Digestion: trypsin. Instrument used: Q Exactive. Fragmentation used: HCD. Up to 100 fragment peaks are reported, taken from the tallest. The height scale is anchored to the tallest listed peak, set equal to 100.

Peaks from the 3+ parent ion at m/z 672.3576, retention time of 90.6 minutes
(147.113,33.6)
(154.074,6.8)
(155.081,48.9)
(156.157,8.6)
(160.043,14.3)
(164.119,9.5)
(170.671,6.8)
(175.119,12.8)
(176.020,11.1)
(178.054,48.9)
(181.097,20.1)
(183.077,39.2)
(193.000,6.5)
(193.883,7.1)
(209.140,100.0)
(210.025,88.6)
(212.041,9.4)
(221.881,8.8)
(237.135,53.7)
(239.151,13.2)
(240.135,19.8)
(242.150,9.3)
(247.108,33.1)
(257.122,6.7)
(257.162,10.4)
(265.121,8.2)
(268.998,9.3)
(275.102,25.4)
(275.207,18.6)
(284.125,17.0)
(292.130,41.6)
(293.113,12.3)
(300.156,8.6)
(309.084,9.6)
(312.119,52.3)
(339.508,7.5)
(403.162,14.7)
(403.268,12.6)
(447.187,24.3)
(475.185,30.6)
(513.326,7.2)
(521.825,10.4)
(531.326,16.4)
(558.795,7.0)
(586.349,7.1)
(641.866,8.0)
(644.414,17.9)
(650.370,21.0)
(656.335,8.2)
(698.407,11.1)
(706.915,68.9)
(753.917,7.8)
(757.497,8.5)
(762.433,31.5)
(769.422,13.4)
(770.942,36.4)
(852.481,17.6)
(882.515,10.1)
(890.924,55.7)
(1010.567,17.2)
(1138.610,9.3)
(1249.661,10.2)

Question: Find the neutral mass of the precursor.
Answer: It is 2014.051 Da, since (m/z − 1.00728) × 3 gives that value.

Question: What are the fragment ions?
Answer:
- 147.113: y1 +K
- 275.207: y2 +K
- 403.268: y3 +Q
- 531.326: y4 +Q
- 644.414: y5 +L
- 757.497: y6 +L
- 521.825: y8^2 +RE
- 586.349: y9^2 +E
- 650.370: y10^2 +Q
- 706.915: y11^2 +L
- 770.942: y12^2 +Q
- 852.481: y13^2 +Y
- 183.077: b2 +[-17.0265]-QA
- 312.119: b3 +E
- 475.185: b4 +Y
- 641.866: y10-NH3^2
- 698.407: y11-NH3^2
- 762.433: y12-NH3^2
- 155.081: a2
- 284.125: a3
- 447.187: a4

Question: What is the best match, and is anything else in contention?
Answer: [-17.0265]-QAEYQLQERELLQQKK
Match confidence: high, 99%

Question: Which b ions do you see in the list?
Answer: b2, b3 and b4.